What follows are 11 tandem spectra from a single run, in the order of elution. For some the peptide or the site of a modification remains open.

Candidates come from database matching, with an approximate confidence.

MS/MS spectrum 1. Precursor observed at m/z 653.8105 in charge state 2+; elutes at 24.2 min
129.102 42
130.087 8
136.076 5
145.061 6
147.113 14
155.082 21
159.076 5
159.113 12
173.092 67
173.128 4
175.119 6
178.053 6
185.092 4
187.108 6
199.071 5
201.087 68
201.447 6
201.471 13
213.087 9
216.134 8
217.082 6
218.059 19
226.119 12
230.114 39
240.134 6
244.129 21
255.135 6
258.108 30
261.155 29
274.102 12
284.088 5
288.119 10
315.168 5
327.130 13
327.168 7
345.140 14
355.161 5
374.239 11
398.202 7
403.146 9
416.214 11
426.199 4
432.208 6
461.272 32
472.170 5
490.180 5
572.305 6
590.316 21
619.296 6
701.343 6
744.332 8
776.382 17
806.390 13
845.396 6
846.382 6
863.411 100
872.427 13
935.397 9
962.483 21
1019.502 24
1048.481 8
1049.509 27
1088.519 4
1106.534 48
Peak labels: 147.113 (y1), 261.155 (y2), 374.239 (y3), 461.272 (y4), 590.316 (y5), 776.382 (y6), 863.411 (y7), 432.208 (y7 2+), 962.483 (y8), 1019.502 (y9), 1106.534 (y10), 201.087 (b2), 288.119 (b3), 345.140 (b4), 129.102 (y1-H2O), 130.087 (y1-NH3), 244.129 (y2-NH3), 572.305 (y5-H2O), 845.396 (y7-H2O), 846.382 (y7-NH3), 1088.519 (y10-H2O), 327.130 (b4-H2O), 426.199 (b5-H2O), 173.092 (a2), 145.061 (int SG), 159.113 (int VS-CO), 187.108 (int VS), 199.071 (int ES-H2O), 217.082 (int ES), 274.102 (int SE[Carbamidomethyl]), 315.168 (int SLN), 403.146 (int SE[Carbamidomethyl]E), 490.180 (int SE[Carbamidomethyl]ES)
Proposed peptide: AESGVSE[Carbamidomethyl]ESLNK (75%)

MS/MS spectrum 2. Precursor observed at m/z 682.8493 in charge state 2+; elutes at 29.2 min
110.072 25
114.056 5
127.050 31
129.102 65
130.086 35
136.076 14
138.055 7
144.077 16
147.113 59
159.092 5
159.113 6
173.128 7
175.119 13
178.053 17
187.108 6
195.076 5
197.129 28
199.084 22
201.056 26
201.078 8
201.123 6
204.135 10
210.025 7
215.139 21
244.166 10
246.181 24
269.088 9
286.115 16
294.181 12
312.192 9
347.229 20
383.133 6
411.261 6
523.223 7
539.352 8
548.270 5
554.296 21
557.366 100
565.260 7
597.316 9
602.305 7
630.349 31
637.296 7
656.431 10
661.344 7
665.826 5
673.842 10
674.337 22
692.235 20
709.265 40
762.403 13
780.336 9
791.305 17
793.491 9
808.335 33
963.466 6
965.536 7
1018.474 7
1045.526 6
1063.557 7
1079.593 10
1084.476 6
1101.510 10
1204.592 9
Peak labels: 147.113 (y1), 246.181 (y2), 347.229 (y3), 557.366 (y5), 656.431 (y6), 793.491 (y7), 965.536 (y9), 1079.593 (y10), 597.316 (y11 2+), 286.115 (b2), 709.265 (b6), 808.335 (b7), 1018.474 (b9), 129.102 (y1-H2O), 130.086 (y1-NH3), 539.352 (y5-H2O), 269.088 (b2-NH3), 383.133 (b3-NH3), 692.235 (b6-NH3), 791.305 (b7-NH3), 1101.510 (b10-H2O), 144.077 (a1), 780.336 (a7), 673.842 (p-H2O 2+), 674.337 (p-NH3 2+), 173.128 (int TV-CO), 197.129 (int VP), 201.123 (int TV), 215.139 (int LT), 294.181 (int PLT-H2O), 312.192 (int PLT), 411.261 (int VPLT), 110.072 (immonium H)
Proposed peptide: [Carbamidomethyl]-NNNGDHVPLTVK (85%)

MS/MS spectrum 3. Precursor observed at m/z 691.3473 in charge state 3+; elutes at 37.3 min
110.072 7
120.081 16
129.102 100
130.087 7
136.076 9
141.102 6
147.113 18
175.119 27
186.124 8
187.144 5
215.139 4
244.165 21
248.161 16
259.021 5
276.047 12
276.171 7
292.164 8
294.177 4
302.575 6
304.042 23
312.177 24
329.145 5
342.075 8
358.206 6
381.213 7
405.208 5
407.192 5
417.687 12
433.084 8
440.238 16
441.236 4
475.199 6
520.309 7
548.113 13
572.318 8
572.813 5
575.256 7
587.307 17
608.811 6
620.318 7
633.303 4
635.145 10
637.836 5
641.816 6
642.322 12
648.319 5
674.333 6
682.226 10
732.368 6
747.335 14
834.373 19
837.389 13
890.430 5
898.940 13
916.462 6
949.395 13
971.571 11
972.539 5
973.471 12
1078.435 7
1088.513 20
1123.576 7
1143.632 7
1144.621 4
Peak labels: 147.113 (y1), 248.161 (y2), 1143.632 (y10), 572.318 (y10 2+), 898.940 (y15 2+), 642.322 (y16 3+), 276.171 (b2), 405.208 (b3), 129.102 (y1-H2O), 130.087 (y1-NH3), 890.430 (y15-NH3 2+), 633.303 (b10-H2O 2+), 110.072 (immonium H), 120.081 (immonium F)
Proposed peptide: FKENSEH[Carbamidomethyl]PEKVDDLVTK (25%) / FKENSE[Carbamidomethyl]HPEKVDDLVTK (10%)
Positional isomers that this scan does not fully resolve.

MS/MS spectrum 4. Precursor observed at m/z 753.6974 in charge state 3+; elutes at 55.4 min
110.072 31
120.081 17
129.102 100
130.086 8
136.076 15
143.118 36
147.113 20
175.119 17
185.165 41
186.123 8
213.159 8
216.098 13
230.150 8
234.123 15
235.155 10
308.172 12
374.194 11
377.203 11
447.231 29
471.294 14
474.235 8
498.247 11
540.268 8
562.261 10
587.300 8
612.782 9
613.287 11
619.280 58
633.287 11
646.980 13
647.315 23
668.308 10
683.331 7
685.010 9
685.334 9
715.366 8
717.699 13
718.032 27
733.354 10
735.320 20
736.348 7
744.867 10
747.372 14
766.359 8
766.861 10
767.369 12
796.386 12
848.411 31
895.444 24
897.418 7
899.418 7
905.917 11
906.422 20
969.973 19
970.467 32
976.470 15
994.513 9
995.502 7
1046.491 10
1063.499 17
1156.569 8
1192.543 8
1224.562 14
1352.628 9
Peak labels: 147.113 (y1), 377.203 (y3), 540.268 (y4), 796.386 (y6), 895.444 (y7), 994.513 (y8), 744.867 (y12 2+), 976.470 (y16 2+), 308.172 (b2), 633.287 (b10 2+), 129.102 (y1-H2O), 130.086 (y1-NH3), 736.348 (y12-NH3 2+), 110.072 (immonium H), 120.081 (immonium F), 136.076 (immonium Y)
Proposed peptide: LH[Carbamidomethyl]TFNTHNDQVVQQYTEK (20%) / [Carbamidomethyl]-LHTFNTHNDQVVQQYTEK (15%)
Positional isomers that this scan does not fully resolve.

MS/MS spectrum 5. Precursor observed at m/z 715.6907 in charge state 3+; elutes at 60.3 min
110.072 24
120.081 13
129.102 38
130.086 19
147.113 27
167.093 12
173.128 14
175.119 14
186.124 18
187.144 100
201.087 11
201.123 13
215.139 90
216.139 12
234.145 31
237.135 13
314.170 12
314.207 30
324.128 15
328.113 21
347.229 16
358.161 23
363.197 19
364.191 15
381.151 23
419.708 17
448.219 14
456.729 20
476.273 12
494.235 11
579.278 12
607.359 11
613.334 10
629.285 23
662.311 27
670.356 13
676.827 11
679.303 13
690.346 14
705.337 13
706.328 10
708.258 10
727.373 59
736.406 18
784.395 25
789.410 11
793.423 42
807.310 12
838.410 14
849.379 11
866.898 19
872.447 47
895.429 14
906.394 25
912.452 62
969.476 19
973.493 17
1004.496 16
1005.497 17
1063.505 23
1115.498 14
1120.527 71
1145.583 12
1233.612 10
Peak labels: 147.113 (y1), 234.145 (y2), 347.229 (y3), 476.273 (y4), 613.334 (y5), 670.356 (y6), 727.373 (y7), 364.191 (y7 2+), 912.452 (y9), 456.729 (y9 2+), 676.827 (y13 2+), 866.898 (y16 2+), 215.139 (b2), 314.207 (b3), 607.359 (b5), 793.423 (b7), 1005.497 (b9), 1120.527 (b10), 1233.612 (b11), 129.102 (y1-H2O), 130.086 (y1-NH3), 838.410 (y8-NH3), 419.708 (y8-NH3 2+), 895.429 (y9-NH3), 448.219 (y9-NH3 2+), 187.144 (a2), 173.128 (int LS-CO), 201.123 (int LS), 324.128 (int GHE), 328.113 (int DPD), 381.151 (int H[Carbamidomethyl]AD), 110.072 (immonium H)
Proposed peptide: TLVVH[Carbamidomethyl]ADPDDLGQGGHELSK (70%)

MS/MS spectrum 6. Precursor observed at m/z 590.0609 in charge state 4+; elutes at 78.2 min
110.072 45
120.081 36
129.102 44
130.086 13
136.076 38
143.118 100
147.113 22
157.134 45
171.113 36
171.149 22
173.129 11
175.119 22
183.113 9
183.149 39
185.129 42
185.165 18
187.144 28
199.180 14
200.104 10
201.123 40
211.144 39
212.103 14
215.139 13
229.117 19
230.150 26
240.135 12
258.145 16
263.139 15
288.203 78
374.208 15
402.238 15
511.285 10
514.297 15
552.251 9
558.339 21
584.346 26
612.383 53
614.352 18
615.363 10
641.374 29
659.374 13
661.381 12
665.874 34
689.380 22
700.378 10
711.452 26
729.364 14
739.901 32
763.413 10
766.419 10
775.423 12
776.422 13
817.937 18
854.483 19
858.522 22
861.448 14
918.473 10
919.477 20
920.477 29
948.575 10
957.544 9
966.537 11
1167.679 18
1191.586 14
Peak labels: 175.119 (y1), 612.383 (y5), 711.452 (y6), 858.522 (y7), 817.937 (y14 2+), 861.448 (y15 2+), 171.113 (b2), 143.118 (a2), 110.072 (immonium H), 120.081 (immonium F)
Proposed peptide: AVAQQHSPADLENHFVPLVQR isolated at M+1 (90%)

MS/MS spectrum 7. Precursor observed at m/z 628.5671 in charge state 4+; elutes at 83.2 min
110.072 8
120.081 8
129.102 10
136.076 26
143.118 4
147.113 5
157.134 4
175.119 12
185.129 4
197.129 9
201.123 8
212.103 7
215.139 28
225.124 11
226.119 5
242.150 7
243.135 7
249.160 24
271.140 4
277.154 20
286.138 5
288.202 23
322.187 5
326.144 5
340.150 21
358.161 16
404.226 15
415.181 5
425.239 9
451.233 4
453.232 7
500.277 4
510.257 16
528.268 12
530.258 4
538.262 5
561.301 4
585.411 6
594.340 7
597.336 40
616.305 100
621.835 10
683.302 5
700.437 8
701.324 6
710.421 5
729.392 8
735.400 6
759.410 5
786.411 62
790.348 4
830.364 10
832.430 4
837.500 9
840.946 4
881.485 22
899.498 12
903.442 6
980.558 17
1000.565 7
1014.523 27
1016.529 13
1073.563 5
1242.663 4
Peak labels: 175.119 (y1), 288.202 (y2), 585.411 (y5), 700.437 (y6), 837.500 (y7), 1000.565 (y8), 1242.663 (y10), 621.835 (y10 2+), 735.400 (y12 2+), 840.946 (y14 2+), 185.129 (b2), 322.187 (b3), 451.233 (b4), 226.119 (b4 2+), 538.262 (b5), 701.324 (b6), 830.364 (b7), 832.430 (y14-NH3 2+), 157.134 (a2), 326.144 (int PNN), 110.072 (immonium H), 136.076 (immonium Y)
Proposed peptide: IAHESYEPNNINQYHDIALLR isolated at M+1 (99%)

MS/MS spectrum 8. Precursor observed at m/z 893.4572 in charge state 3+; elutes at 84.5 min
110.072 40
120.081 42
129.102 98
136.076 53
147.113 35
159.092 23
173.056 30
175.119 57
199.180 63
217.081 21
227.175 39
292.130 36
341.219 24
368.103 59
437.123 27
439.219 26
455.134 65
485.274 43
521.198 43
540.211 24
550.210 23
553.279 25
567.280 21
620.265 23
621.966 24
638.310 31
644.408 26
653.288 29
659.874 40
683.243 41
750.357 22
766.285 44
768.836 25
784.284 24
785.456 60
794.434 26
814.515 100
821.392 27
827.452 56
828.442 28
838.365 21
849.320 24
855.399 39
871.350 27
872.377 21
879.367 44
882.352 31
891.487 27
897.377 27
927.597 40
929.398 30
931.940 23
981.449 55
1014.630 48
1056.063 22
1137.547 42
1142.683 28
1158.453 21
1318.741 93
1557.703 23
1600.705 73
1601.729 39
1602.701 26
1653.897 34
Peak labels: 175.119 (y1), 644.408 (y5), 814.515 (y7), 927.597 (y8), 1014.630 (y9), 1142.683 (y10), 1653.897 (y15), 827.452 (y15 2+), 891.487 (y16 2+), 1056.063 (y19 2+), 368.103 (b3), 455.134 (b4), 683.243 (b6), 784.284 (b7), 897.377 (b8), 768.836 (b14 2+), 437.123 (b4-H2O), 550.210 (b5-H2O), 766.285 (b7-H2O), 879.367 (b8-H2O), 110.072 (immonium H)
Proposed peptide: C[Pyro-carbamidomethyl]SHSLDTIKPANNDQSIGIEIVKR (70%)

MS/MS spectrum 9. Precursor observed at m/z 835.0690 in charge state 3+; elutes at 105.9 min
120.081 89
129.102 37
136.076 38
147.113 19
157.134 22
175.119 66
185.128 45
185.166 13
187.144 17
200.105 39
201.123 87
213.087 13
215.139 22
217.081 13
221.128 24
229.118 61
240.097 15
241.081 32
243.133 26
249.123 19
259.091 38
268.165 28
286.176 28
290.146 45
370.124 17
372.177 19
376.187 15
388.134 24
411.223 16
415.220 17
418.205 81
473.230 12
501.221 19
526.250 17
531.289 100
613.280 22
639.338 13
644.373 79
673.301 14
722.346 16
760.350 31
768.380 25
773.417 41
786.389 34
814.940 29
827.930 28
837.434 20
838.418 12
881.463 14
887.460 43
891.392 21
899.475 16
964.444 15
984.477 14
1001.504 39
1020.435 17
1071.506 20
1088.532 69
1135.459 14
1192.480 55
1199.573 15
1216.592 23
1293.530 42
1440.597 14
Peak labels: 175.119 (y1), 290.146 (y2), 418.205 (y3), 531.289 (y4), 644.373 (y5), 773.417 (y6), 887.460 (y7), 1001.504 (y8), 1088.532 (y9), 1216.592 (y10), 185.128 (b2), 286.176 (b3), 786.389 (b7), 899.475 (b8), 984.477 (y8-NH3), 1071.506 (y9-NH3), 1199.573 (y10-NH3), 268.165 (b3-H2O), 639.338 (b6-H2O), 768.380 (b7-H2O), 881.463 (b8-H2O), 157.134 (a2), 187.144 (int TL-CO), 215.139 (int TL), 241.081 (int EE-H2O), 243.133 (int LE), 259.091 (int EE), 370.124 (int EEE-H2O), 372.177 (int LEE), 388.134 (int EEE), 415.220 (int ATLE), 501.221 (int LEEE)
Proposed peptide: IATLEEEIEEEQSNNELLQDR isolated at M+1 (99%)

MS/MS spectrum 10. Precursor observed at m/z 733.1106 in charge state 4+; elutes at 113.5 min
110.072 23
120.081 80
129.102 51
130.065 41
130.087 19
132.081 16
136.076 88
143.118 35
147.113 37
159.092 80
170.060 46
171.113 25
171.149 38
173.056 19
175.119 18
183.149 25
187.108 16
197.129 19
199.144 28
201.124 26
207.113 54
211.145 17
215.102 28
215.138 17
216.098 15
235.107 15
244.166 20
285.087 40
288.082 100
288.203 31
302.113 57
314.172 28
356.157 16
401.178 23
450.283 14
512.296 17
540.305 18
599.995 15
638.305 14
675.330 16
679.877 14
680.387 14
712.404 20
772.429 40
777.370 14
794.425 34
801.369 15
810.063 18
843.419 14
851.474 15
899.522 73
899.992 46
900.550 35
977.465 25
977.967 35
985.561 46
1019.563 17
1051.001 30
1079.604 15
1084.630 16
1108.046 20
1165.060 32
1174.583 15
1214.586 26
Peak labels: 147.113 (y1), 675.330 (y6), 977.465 (y16 2+), 1051.001 (y17 2+), 1165.060 (y19 2+), 1214.586 (y20 2+), 810.063 (y20 3+), 302.113 (b2), 401.178 (b3), 129.102 (y1-H2O), 130.087 (y1-NH3), 201.124 (y2-NH3), 314.172 (int DVV), 120.081 (immonium F), 136.076 (immonium Y), 159.092 (immonium W), 977.967 (y16 2+ isotope)
Proposed peptide: WDVVVDLFFYREPEEAEKEEQAAK isolated at M+2 (90%)

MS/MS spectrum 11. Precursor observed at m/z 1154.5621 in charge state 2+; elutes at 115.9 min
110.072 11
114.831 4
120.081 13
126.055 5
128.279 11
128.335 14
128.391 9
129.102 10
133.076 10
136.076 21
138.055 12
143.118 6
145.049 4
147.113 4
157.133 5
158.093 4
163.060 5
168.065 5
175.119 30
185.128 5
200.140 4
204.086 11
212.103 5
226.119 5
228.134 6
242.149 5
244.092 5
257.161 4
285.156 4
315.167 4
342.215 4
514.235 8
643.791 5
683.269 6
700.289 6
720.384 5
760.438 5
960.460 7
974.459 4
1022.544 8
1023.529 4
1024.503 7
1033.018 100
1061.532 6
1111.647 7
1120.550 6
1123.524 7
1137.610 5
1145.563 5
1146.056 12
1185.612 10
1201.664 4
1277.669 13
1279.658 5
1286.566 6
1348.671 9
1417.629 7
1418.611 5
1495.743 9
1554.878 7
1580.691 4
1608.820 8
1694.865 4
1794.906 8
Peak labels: 175.119 (y1), 1022.544 (y8), 1185.612 (y9), 1348.671 (y10), 1495.743 (y11), 1608.820 (y12), 1794.906 (y14), 1033.018 (y16 2+), 244.092 (b2), 514.235 (b4), 700.289 (b6), 960.460 (b8), 1123.524 (b9), 1286.566 (b10), 643.791 (b10 2+), 1417.629 (b11), 1580.691 (b12), 158.093 (y1-NH3), 342.215 (y3-NH3), 1024.503 (y16-NH3 2+), 683.269 (b6-NH3), 1145.563 (p-H2O 2+), 1146.056 (p-NH3 2+), 157.133 (int LA-CO), 185.128 (int LA), 242.149 (int QI), 120.081 (immonium F), 136.076 (immonium Y)
Proposed peptide: [Carbamidomethyl]-ADNRGELFYYMYQQILAR (45%) / AD[Carbamidomethyl]NRGELFYYMYQQILAR (25%)
Positional isomers that this scan does not fully resolve.

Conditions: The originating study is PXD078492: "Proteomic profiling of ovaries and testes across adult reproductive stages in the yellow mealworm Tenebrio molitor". The material is from Tenebrio molitor. Peptides were generated by digestion with trypsin. Tandem mass spectra were obtained on Q Exactive HF by means of HCD fragmentation.